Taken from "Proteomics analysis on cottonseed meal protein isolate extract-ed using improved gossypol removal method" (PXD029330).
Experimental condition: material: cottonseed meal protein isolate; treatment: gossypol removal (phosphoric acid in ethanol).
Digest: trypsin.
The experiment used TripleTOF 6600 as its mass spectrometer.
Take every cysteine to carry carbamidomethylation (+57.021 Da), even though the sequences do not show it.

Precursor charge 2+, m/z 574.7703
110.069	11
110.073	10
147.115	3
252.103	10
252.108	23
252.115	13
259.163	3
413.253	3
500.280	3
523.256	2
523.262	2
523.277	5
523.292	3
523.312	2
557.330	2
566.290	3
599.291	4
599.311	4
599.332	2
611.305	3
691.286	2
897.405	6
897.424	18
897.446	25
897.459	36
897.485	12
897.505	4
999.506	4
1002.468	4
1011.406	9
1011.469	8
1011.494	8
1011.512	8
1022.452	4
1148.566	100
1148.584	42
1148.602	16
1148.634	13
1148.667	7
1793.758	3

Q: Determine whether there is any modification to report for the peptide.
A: None.

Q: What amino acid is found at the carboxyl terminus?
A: The residue is lysine (K).

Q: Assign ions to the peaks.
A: 147.115 is y_1 | 897.446 is y_7 | 1011.469 is y_8 | 252.108 is b_2 | 611.305 is b_5 | 110.073 is H immonium

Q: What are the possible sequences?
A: HNPYVFEDK (confidence 0.98)

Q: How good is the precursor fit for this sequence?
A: Calculation gives m/z 574.7722, hence an error of -3.3 ppm.

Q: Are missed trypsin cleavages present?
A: Missed sites: 0.

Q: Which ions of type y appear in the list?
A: y1, y7 and y8.